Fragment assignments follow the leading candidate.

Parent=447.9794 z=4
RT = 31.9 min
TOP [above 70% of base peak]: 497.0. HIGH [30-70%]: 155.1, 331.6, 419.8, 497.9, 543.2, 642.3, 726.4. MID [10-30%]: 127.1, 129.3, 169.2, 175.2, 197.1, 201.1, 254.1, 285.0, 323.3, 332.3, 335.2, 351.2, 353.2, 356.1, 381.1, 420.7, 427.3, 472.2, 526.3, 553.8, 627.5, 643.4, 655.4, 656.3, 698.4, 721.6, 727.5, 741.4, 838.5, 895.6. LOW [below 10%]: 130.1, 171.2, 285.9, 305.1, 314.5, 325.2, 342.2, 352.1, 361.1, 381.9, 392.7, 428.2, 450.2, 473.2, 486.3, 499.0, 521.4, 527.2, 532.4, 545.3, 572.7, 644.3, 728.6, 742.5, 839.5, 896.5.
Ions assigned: {"497.0": "y9^2+", "642.3": "y5", "543.2": "y4", "419.8": "y7^2+", "331.6": "y9^3+", "726.4": "b7", "472.2": "y3", "427.3": "b4", "655.4": "b6", "356.1": "b3", "838.5": "y7", "741.4": "y6", "643.4": "y5 isotope", "335.2": "y2", "526.3": "b5", "175.2": "y1", "895.6": "y8", "473.2": "y3 isotope", "532.4": "y10^2+", "839.5": "y7 isotope", "428.2": "b4 isotope", "742.5": "y6 isotope"}
Peptide candidates:
#1 FHAAVEAAPGPVVAHC(cam)R: high
PTMs: carbamidomethylation on C16 | Molecular formula: C79H121N25O21S | Monoisotopic mass: 1787.8890 Da | Error: -0.3 ppm | Share of listed intensity explained: 53% | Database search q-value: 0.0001 | Residues whose order the peaks leave open: F1-A3

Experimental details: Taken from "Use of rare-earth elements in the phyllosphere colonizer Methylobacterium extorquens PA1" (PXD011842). Sample from Methylorubrum extorquens PA1. Experimental condition: strain: PA1; material: bacterial cells; setting: in planta (Arabidopsis thaliana phyllosphere). Proteolysis: trypsin. Instrument: Orbitrap Fusion; fragmentation: HCD. Fragments were measured at unit resolution, so match them within 0.5 m/z.